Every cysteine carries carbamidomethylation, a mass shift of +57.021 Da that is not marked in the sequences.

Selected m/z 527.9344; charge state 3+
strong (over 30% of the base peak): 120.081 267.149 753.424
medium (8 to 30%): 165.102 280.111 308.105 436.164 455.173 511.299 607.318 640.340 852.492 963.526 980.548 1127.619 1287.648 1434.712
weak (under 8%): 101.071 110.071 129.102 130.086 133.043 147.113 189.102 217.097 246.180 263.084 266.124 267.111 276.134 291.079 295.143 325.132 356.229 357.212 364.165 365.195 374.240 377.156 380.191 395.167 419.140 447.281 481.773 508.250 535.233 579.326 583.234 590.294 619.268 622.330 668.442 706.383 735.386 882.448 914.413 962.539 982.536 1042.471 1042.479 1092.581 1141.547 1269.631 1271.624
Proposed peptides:
- FFCFQVLEHQVK (prob. 99%)
Modified residues: only the fixed ones
Formula: C75H108N18O18S
Monoisotopic mass: 1580.7810 Da
Mass error: +0.3 ppm
Explained intensity: 87%
Bond coverage: 11 of 11
Order not shown by the fragments: none
Peak annotations:
101.071	imm(Q)
110.071	imm(H)
120.081	imm(F)
129.102	y1-H2O+
130.086	y1-NH3+
133.043	imm(C(cam))
147.113	y1+
246.180	y2+
266.124	internal HQ
267.149	a2+
276.134	internal FQ
280.111	internal FC-CO
295.143	b2+
308.105	internal FC
356.229	y3-H2O+
357.212	y3-NH3+
365.195	internal HQV
374.240	y3+
377.156	internal EHQ-H2O
380.191	internal LEH
395.167	internal EHQ
436.164	internal CFQ
455.173	b3+
481.773	y8-H2O++
508.250	internal LEHQ
511.299	y4+
535.233	internal CFQV
583.234	internal FCFQ
622.330	y5-H2O+
640.340	y5+
753.424	y6+
852.492	y7+
962.539	y8-H2O+
963.526	y8-NH3+
980.548	y8+
1127.619	y9+
1269.631	y10-H2O+
1287.648	y10+
1434.712	y11+

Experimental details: Enzymatic digestion was performed using trypsin. The instrument in this experiment was Orbitrap Fusion Lumos.